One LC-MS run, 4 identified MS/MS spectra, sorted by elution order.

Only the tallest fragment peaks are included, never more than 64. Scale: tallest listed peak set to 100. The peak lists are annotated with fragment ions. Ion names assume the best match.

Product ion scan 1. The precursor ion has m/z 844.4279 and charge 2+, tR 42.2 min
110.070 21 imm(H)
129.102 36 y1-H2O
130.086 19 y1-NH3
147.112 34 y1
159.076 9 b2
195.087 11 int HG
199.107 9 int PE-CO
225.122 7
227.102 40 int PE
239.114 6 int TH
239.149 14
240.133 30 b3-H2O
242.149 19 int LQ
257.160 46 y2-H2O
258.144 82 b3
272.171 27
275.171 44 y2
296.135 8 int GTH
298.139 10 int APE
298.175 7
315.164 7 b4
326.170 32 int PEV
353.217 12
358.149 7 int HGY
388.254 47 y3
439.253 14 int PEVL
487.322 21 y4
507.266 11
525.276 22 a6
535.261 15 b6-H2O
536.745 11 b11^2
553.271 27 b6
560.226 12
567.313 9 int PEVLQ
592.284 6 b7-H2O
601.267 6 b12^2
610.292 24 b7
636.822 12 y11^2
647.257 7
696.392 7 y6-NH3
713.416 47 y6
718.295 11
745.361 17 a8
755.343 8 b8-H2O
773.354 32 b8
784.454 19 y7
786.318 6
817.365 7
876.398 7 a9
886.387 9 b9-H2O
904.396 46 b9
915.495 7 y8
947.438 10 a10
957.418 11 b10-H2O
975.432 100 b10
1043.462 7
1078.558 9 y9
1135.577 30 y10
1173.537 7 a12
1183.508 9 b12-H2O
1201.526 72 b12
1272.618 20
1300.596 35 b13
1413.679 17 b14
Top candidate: ASVGTHGYMAPEVLQK
P(correct): 99%
Bonds covered: 14 of 15

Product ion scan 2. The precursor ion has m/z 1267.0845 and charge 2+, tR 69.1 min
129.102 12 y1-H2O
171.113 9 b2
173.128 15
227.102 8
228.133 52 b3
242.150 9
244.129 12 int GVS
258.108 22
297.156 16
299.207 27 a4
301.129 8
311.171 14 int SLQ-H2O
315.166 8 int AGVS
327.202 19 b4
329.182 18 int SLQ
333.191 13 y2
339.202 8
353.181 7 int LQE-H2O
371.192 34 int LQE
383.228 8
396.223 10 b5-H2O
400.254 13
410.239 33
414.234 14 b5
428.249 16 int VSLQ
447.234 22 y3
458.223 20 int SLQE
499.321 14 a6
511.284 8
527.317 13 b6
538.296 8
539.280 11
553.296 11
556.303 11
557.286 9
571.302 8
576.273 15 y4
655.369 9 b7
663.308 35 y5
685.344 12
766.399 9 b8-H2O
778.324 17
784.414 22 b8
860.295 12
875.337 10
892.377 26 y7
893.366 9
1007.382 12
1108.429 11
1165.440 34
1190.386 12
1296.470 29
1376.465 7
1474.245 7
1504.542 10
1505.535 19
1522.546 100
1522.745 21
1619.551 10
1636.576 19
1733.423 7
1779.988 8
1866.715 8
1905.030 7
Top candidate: VAGVSLQELNPEMGTDNDSENWK
P(correct): 99%
Bonds covered: 12 of 22; Protein match: L-lactate dehydrogenase B chain (LDHB, P07195)

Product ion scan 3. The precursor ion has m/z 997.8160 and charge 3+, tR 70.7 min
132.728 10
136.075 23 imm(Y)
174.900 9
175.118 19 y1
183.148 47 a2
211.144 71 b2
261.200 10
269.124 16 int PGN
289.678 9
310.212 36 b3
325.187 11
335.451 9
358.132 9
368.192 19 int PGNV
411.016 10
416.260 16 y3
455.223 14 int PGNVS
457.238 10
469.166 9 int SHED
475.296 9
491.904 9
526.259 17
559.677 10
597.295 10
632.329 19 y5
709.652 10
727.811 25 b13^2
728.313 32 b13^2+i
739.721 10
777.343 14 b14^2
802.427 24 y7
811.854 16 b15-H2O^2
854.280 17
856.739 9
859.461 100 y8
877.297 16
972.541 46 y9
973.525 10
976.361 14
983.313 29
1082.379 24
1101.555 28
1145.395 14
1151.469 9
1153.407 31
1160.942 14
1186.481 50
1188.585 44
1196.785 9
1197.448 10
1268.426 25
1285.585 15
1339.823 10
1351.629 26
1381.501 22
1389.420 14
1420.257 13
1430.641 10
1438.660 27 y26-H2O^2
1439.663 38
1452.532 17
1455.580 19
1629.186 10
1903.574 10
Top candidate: PLVYNMSHEDPGNVSYSEIGGLSEQIR
P(correct): 90%
Bonds covered: 10 of 26; Protein match: 26S proteasome regulatory subunit 10B (PSMC6, P62333)

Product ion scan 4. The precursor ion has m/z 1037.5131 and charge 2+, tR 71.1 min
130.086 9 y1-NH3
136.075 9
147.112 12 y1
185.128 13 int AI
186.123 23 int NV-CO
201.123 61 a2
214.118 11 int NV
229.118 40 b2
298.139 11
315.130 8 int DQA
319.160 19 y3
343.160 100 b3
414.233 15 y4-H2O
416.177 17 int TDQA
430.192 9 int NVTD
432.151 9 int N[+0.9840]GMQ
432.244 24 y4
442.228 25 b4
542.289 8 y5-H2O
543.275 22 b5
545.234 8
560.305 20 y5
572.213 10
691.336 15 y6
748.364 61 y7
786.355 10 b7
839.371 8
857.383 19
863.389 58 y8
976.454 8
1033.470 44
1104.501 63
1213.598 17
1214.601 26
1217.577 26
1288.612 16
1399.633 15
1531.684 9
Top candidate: DINVTDQAIAGLN[+0.9840]GMQLGDK
P(correct): 99%
Bonds covered: 12 of 19; Protein match: Splicing factor U2AF 65 kDa subunit (U2AF2, P26368)

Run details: The sample was sourced from Homo sapiens. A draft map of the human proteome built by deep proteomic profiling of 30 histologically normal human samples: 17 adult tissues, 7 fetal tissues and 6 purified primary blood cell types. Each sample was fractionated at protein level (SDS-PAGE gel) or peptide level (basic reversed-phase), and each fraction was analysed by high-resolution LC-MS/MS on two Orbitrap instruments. Sample details: clinical group: histologically normal; time: adult; material: CD8+ T cells; extract: basic reversed-phase peptide fractionation; method: basic reversed-phase fractionation, LTQ Orbitrap Elite; fraction: 08. The peptide ions were fragmented by HCD.